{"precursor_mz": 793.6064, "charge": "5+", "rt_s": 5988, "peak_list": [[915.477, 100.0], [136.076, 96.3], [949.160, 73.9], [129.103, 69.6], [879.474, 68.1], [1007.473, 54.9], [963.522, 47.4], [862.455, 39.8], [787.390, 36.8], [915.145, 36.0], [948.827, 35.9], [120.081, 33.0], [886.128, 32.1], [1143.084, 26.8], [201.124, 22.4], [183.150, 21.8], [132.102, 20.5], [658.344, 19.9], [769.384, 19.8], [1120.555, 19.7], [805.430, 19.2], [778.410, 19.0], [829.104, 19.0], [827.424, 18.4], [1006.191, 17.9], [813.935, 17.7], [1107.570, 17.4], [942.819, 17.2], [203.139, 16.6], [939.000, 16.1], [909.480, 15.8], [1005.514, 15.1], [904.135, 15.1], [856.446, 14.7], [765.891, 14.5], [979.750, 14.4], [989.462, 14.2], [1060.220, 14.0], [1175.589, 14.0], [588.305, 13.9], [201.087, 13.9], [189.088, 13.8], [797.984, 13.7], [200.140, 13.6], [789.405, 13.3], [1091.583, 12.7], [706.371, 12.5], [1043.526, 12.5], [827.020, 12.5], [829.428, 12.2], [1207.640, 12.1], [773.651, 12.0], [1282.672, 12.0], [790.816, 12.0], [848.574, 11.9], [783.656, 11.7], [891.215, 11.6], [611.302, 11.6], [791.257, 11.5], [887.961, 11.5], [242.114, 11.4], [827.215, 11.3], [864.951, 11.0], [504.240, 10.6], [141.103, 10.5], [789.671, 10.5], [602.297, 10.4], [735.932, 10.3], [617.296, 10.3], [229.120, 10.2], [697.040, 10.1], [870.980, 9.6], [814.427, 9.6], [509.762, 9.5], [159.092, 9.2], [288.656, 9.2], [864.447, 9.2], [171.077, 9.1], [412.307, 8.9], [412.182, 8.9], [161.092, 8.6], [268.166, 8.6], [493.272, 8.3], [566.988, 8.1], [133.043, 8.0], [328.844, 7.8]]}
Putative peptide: DEKTLAEYGLTSATAKAQC[Carbamidomethyl]PAPIGLALRKEN[Deamidated]GEFEAL
Assignment confidence: 0.75
Marked peaks: 120.08 [immonium F] | 132.10 [y_1] | 133.04 [immonium C(cam)] | 136.08 [immonium Y] | 161.09 [internal TS-CO] | 171.08 [internal TS-H2O] | 189.09 [internal TS] | 200.14 [internal AK] | 201.09 [internal AE] | 203.14 [y_2] | 268.17 [internal PIG] | 504.24 [b_9++] | 602.30 [b_11-H2O++] | 611.30 [b_11++] | 658.34 [b_6] | 765.89 [y_14-NH3++] | 769.38 [b_7-H2O] | 787.39 [b_7] | 862.46 [y_24+++] | 879.47 [y_16++] | 886.13 [y_25+++] | 915.15 [y_26+++] | 915.48 [y_26+++ iso1] | 948.83 [y_27+++] | 949.16 [y_27+++ iso1] | 963.52 [y_18++] | 989.46 [b_9-H2O] | 1007.47 [b_9] | 1043.53 [y_19++] | 1107.57 [y_20++] | 1120.56 [b_10] | 1143.08 [y_21++]

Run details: The material is from Trichoplusia ni. Experimental condition: strain: High Five cells; material: purified recombinant human UBR4/KCMF1/CALM1 complex with copurified insect proteins; extract: HisTrap affinity and size-exclusion purification. The enzyme used for digestion was Asp-N. Instrument: Orbitrap Exploris 480, HCD.